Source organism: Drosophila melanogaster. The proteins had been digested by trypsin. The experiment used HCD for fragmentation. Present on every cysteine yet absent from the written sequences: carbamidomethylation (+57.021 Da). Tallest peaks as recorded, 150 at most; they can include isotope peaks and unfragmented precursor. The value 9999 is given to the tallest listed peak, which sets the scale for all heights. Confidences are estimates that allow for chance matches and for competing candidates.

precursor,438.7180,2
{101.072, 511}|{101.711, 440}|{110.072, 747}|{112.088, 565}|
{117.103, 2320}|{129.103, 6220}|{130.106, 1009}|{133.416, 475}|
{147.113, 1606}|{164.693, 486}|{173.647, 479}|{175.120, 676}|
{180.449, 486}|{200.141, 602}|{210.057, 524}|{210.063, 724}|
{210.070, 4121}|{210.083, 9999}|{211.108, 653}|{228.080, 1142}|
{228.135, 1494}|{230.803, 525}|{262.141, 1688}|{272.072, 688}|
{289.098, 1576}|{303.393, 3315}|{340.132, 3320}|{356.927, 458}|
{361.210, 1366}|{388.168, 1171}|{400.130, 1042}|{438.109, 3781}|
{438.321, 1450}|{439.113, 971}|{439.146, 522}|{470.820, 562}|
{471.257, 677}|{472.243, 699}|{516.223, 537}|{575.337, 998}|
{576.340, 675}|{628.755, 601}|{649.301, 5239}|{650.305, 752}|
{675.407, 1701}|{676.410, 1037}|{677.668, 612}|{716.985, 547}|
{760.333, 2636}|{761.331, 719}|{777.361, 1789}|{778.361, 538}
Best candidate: VQCQVDK, probability 0.99
Elemental formula: C35H61N11O13S | Precursor error: +5.0 ppm | Matched intensity: 39% | Precursor neutral mass: 875.421 Da | Peptide ends: one end was not made by the enzyme | Residues the ladder does not order: none
Peak annotations: 101.072 imm Q | 129.103 y1-H2O | 130.106 y1-H2O isotope | 147.113 y1 | 200.141 a2 | 211.108 b2-NH3 | 228.135 b2 | 262.141 y2 | 361.210 y3 | 388.168 b3 | 471.257 y4-H2O | 472.243 y4-NH3 | 516.223 b4 | 649.301 y5 | 650.305 y5 isotope | 760.333 y6-NH3 | 761.331 y6-NH3 isotope | 777.361 y6 | 778.361 y6 isotope